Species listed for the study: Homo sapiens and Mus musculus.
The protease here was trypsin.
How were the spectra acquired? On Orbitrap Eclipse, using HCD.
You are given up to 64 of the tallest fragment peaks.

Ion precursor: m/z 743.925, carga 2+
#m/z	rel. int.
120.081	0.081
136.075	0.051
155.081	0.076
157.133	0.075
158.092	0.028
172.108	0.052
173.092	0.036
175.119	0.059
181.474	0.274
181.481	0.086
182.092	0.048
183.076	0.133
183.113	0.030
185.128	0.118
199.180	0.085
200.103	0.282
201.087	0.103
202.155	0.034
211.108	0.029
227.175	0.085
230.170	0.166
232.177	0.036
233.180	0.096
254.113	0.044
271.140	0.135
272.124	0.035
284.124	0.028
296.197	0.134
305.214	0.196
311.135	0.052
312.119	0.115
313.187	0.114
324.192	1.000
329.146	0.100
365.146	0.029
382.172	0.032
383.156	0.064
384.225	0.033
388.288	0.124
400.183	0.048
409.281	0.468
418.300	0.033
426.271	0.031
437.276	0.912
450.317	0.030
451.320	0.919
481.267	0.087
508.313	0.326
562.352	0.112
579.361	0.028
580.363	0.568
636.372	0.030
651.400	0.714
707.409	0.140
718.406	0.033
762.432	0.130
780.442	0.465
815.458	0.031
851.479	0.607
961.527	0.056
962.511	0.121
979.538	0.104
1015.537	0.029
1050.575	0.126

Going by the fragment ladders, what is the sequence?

Precursor: m/z 743.925; charge: 2+; neutral mass: 1485.835 Da.

y ions in order from the C-terminus, measured from water plus a proton (19.018):
y1 451.320: +432.302 = K(+304.21)
y2 580.363: +129.043 = E
y3 651.400: +71.037 = A
y4 780.442: +129.042 = E
y5 851.479: +71.037 = A
Step from the final y ion to the whole peptide (MH+): 635.36 = an unassigned stretch

Series: b; read from: N-terminus; start: a proton (1.007):
b? 636.372: +635.365 = an unassigned stretch
b? 707.409: +71.037 = A

Reading, N- to C-terminus: [635.365 Da]AEAEK[+304.2071] (unresolved stretches are given as masses).

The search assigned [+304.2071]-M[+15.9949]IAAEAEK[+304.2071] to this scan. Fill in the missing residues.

- [+304.2071]-M[+15.9949]IA: calculated 635.364, observed 635.365
Total: 1485.836 Da calculated, 1485.835 Da from the precursor.

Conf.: 95%
Labelled peaks: 451.320: y1; 651.400: y3; 851.479: y5; 580.363: y2; 780.442: y4; 305.214: intact tag; 707.409: b4; 762.432: y4-H2O; 562.352: y2-H2O; 254.113: AAE-H2O internal; 272.124: AAE internal; 636.372: b3